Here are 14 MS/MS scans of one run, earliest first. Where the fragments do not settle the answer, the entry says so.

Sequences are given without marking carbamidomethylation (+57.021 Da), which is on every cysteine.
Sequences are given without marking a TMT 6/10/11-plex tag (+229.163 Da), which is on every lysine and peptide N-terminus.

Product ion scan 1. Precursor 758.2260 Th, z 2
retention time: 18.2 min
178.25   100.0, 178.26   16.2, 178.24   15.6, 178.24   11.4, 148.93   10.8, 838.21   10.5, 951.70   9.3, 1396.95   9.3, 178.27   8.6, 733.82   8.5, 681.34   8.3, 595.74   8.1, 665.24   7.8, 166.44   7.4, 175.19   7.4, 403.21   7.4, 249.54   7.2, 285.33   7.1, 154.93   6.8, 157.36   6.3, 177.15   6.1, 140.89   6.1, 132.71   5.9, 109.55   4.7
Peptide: unknown

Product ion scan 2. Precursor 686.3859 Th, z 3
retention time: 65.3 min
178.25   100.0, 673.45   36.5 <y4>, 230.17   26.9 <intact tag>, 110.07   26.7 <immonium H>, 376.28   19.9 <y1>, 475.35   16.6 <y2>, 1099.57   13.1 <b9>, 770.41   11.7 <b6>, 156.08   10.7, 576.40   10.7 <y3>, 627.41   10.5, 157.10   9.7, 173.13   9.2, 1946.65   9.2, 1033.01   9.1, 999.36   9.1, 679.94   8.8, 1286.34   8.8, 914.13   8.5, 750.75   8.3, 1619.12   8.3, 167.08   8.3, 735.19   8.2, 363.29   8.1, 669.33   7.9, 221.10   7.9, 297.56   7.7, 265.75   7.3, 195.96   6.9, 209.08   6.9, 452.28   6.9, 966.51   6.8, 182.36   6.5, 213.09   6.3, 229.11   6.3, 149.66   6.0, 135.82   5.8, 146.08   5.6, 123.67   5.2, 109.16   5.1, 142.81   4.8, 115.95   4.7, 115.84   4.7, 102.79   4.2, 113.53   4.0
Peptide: HGATSSLTDPSTPTVK (highly likely)
Modified residues: only the fixed ones | Formula: C83[13C]8H151N21[15N]2O30 | Monoisotopic mass: 2056.1206 Da | Intensity explained: 31% | Protein: FAD-dependent protein C-terminal domain-containing protein (Dhaf_1155, B8G0Z9)

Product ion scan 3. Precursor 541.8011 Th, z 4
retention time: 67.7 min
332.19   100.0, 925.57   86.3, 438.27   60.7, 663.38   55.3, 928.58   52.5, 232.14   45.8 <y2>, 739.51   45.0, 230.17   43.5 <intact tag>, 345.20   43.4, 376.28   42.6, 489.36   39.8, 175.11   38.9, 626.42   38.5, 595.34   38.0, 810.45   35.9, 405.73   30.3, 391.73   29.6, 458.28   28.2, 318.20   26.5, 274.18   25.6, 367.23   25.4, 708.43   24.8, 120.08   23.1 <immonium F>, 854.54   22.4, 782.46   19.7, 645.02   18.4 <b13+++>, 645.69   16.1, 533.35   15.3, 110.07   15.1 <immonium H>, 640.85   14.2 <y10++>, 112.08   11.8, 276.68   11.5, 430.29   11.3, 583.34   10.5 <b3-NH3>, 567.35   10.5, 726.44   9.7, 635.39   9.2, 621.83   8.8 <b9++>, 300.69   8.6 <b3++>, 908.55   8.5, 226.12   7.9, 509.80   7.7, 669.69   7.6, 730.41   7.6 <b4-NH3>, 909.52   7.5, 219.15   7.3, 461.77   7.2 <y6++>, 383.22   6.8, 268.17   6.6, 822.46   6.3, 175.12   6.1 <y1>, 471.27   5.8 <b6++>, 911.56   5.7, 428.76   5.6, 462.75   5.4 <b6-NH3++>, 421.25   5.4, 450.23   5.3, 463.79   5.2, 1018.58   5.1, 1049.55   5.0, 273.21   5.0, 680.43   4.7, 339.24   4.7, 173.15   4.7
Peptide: VRDFHGVSDKAFDGR (highly likely)
Modified residues: only the fixed ones | Formula: C90[13C]8H152N26[15N]2O27 | Monoisotopic mass: 2163.1591 Da | Intensity explained: 16% | Protein: Large ribosomal subunit protein uL5 (rplE, B8G1X8)

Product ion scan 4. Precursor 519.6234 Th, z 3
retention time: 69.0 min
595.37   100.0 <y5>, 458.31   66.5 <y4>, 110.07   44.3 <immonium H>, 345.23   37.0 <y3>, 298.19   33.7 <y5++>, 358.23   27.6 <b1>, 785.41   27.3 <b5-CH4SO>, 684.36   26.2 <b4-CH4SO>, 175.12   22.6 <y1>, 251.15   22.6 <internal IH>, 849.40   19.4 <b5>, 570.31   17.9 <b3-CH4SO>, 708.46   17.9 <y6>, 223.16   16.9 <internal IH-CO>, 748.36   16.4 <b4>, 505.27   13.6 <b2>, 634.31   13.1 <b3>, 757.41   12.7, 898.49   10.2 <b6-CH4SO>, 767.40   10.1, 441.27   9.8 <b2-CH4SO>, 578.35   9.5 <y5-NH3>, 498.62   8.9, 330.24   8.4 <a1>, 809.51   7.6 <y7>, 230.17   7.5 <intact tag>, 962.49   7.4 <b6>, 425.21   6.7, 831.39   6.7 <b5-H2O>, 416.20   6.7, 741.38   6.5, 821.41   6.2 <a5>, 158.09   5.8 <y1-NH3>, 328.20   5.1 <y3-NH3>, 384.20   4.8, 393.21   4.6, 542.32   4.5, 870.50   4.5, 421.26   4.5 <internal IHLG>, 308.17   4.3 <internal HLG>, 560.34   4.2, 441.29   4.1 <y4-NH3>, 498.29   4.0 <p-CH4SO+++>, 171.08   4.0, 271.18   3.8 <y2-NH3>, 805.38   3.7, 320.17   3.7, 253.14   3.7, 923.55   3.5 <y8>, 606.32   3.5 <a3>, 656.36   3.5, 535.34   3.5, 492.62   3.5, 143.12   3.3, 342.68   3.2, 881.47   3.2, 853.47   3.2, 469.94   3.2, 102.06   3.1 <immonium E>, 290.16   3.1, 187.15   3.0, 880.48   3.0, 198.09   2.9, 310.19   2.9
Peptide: QM[Oxidation]ENTIHLGLR (almost certain)
Modified residues: oxidation on M2 | Formula: C63[13C]4H114N19[15N]O20S | Monoisotopic mass: 1555.8344 Da | Intensity explained: 83% | Protein: Single-stranded-DNA-specific exonuclease RecJ (Dhaf_3611, B8FQU1)

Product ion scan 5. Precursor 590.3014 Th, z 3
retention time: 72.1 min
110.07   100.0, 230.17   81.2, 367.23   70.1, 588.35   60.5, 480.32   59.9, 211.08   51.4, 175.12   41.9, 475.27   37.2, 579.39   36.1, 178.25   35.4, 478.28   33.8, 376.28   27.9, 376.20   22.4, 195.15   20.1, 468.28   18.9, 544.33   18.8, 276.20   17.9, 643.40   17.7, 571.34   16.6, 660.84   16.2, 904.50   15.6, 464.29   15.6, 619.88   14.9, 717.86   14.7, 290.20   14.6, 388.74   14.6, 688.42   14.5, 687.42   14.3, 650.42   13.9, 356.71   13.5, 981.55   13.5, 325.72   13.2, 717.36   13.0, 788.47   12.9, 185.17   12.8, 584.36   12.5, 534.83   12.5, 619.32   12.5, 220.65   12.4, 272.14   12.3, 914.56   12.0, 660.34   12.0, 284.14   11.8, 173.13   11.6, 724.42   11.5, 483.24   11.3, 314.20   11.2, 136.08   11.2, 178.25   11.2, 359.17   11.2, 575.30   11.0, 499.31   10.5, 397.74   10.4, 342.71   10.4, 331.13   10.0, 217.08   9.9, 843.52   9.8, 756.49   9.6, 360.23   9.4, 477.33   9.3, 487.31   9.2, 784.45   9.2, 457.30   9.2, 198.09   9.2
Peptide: unassigned

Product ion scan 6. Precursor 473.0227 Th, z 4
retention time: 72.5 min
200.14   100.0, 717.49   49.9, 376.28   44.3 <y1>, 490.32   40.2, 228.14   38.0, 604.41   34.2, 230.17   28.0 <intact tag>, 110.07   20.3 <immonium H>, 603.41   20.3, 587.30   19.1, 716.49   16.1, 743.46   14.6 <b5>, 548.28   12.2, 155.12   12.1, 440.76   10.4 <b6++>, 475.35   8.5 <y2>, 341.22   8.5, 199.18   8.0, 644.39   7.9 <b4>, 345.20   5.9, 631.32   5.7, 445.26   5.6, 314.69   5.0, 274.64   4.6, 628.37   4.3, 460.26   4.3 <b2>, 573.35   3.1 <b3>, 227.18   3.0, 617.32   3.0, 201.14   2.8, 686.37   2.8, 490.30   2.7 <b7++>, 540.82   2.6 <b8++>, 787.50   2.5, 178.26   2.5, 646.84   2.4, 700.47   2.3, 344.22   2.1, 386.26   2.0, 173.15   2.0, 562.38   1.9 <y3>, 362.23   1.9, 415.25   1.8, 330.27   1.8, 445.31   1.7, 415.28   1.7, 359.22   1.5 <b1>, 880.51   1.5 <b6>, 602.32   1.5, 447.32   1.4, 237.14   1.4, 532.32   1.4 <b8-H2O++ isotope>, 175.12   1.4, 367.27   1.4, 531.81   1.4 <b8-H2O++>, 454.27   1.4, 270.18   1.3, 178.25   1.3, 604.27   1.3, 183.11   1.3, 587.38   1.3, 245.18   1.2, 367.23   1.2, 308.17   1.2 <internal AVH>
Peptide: ETIAVHVTCSSVK (almost certain)
Modified residues: only the fixed ones | Formula: C76[13C]8H143N19[15N]2O25S | Monoisotopic mass: 1888.0494 Da | Intensity explained: 26% | Protein: D-lactate dehydrogenase (cytochrome) (Dhaf_3228, B8G1J4)

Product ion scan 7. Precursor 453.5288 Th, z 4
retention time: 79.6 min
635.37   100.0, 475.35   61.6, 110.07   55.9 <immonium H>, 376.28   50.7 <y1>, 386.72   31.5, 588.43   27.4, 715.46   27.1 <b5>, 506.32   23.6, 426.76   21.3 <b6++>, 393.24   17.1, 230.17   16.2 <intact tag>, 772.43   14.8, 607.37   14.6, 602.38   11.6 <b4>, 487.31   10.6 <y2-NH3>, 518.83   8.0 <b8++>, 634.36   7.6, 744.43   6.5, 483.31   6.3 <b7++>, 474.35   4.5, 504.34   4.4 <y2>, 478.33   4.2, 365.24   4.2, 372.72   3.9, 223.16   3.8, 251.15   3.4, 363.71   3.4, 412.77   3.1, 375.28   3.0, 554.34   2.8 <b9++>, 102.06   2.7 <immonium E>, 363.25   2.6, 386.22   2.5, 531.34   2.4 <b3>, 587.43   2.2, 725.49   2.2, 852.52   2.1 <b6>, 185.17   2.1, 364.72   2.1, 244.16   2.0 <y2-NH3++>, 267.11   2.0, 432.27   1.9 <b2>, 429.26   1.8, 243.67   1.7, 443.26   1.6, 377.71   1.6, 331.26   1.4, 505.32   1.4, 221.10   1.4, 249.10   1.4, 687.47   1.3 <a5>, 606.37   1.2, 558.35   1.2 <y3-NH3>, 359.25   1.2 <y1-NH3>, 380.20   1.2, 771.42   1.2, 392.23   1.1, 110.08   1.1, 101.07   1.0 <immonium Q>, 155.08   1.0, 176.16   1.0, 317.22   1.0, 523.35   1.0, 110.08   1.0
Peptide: TTVALHIAAEAQK (almost certain)
Modified residues: only the fixed ones | Formula: C75[13C]8H141N19[15N]2O23 | Monoisotopic mass: 1810.0718 Da | Intensity explained: 38% | Protein: Protein RecA (recA, B8G068)
Likely interfering peptide: YLEHLVK [z=3] - y2 = 475.35, b2 = 506.32, y3 = 588.43, b3 = 635.37, y4 = 725.49, b4 = 772.43

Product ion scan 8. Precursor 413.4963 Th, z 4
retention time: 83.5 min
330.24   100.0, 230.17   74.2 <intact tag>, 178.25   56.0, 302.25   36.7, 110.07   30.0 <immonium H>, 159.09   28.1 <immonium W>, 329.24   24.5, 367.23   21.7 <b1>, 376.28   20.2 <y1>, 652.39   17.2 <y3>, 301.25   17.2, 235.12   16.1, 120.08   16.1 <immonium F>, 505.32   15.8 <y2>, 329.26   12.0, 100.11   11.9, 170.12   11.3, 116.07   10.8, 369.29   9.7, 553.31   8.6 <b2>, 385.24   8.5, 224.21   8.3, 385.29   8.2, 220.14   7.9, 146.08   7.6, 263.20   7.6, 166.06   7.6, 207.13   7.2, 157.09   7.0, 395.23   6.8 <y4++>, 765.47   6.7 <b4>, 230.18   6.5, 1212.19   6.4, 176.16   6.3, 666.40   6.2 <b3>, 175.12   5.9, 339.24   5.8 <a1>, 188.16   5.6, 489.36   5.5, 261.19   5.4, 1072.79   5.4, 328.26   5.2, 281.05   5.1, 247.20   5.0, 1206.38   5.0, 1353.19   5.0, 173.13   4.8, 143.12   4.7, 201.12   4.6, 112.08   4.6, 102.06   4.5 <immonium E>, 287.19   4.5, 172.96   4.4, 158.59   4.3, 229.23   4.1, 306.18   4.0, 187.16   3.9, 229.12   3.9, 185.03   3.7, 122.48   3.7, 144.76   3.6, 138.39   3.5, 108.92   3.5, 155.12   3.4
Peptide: HWLVPHFEK (almost certain)
Modified residues: only the fixed ones | Formula: C75[13C]8H121N17[15N]2O16 | Monoisotopic mass: 1649.9448 Da | Intensity explained: 34% | Protein: Spermatogenesis-associated protein 20-like TRX domain-containing protein (Dhaf_3335, B8G2K3)

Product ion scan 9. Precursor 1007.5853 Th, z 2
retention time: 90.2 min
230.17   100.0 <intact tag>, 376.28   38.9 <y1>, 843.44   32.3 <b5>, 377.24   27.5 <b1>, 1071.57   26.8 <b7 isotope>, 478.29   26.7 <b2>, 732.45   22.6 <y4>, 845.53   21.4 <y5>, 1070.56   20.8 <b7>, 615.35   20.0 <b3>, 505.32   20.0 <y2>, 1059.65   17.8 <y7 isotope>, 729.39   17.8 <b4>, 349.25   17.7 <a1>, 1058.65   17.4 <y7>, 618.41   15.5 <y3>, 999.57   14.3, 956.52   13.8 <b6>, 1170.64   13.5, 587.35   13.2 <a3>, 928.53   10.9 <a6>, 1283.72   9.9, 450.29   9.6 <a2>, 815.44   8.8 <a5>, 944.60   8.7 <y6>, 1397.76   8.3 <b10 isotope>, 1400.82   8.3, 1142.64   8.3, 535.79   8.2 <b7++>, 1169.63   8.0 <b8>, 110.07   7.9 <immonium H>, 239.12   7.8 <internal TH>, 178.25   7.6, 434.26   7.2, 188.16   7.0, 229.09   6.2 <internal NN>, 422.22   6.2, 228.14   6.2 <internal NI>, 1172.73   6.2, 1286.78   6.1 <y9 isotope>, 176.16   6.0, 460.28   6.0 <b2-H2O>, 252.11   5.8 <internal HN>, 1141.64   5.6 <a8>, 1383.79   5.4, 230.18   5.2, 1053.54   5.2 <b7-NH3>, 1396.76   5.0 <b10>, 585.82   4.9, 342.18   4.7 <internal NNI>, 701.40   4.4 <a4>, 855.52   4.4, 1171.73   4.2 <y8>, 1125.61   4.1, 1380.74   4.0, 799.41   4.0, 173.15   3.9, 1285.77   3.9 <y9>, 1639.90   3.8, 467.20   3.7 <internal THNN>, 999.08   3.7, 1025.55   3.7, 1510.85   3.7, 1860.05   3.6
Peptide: FTHNNINVLNLEK (almost certain)
Modified residues: only the fixed ones | Formula: C85[13C]8H150N22[15N]2O25 | Monoisotopic mass: 2013.1413 Da | Intensity explained: 81% | Protein: Glyoxalase/bleomycin resistance protein/dioxygenase (Dhaf_4885, B8G0E3)

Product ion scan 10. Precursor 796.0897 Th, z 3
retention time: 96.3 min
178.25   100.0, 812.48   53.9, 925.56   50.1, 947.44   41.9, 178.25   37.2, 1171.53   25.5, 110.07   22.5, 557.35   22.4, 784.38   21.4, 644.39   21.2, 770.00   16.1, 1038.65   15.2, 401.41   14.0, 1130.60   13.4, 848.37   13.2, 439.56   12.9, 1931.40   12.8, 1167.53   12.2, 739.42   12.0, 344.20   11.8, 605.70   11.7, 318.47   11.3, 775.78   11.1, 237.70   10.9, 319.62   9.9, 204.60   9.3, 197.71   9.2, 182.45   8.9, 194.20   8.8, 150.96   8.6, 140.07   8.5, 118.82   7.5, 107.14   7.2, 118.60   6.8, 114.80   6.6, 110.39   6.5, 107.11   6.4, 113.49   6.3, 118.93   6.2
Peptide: unknown

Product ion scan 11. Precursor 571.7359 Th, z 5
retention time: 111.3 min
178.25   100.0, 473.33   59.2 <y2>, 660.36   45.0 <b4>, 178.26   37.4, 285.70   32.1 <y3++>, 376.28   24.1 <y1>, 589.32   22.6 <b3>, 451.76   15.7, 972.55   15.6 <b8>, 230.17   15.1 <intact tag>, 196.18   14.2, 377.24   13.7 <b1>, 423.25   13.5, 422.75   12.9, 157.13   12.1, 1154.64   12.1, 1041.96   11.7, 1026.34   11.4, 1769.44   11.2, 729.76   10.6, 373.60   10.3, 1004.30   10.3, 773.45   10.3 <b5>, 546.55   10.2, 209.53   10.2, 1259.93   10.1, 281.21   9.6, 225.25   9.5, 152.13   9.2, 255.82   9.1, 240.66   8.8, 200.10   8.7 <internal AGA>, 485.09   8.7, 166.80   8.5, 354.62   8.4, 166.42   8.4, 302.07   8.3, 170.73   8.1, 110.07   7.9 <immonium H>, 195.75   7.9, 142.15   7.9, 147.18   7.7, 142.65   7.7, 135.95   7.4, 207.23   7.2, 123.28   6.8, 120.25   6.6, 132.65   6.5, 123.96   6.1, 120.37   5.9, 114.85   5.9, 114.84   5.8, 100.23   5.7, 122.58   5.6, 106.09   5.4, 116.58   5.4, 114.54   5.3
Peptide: FPDALAGAALAAQNNHPIVLAPPK (highly likely)
Modified residues: only the fixed ones | Formula: C126[13C]8H214N32[15N]2O34 | Monoisotopic mass: 2853.6271 Da | Intensity explained: 33% | Protein: Glycoside hydrolase family 18 (Dhaf_4489, B8FWJ2)

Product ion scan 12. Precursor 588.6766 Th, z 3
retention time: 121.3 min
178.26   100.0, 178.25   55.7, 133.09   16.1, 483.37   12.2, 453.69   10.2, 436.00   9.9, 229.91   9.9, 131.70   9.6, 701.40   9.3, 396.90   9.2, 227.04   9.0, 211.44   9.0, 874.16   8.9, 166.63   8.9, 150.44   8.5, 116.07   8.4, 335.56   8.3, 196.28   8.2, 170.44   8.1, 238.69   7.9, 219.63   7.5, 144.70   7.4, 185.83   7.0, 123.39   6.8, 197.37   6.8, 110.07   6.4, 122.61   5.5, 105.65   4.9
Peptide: no reliable match

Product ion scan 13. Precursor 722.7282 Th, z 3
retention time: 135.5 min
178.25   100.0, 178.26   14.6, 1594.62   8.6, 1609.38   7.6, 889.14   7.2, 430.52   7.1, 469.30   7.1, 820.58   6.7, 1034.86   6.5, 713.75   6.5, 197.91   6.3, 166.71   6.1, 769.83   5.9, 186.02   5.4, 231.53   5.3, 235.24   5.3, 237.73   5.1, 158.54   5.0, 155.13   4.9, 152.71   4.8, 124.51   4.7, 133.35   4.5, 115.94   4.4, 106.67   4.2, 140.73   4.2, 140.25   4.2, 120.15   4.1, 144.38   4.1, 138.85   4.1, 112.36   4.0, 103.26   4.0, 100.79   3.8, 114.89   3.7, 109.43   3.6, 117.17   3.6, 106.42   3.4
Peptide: not identified

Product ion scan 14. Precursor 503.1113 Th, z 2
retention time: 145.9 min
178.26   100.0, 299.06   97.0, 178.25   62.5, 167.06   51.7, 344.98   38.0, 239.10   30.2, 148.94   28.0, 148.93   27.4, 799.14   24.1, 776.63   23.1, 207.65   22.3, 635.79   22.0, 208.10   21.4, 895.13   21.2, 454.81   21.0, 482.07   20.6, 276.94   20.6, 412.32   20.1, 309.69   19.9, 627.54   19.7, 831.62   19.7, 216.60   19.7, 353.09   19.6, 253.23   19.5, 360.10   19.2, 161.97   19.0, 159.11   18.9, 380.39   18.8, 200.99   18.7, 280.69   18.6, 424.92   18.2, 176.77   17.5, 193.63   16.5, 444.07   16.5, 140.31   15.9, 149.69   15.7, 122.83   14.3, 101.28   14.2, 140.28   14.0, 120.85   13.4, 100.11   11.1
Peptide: no reliable match

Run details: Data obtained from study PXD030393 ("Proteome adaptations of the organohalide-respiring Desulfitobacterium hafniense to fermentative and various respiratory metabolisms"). Species: Desulfitobacterium hafniense DCB-2. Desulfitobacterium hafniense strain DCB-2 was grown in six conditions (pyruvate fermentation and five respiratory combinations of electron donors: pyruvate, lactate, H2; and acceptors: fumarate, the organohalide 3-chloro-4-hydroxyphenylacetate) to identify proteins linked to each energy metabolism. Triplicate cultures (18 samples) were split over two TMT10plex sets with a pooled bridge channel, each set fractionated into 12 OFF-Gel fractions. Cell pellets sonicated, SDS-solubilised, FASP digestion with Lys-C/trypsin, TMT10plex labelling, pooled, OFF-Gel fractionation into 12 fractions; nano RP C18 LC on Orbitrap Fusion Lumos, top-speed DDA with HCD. Sample conditions: strain: DCB-2; material: cells; extract: OFF-Gel peptide fraction; fraction: 09. Digestion was done with trypsin. The fragmentation method was HCD, and the measurements were made on Orbitrap Fusion Lumos.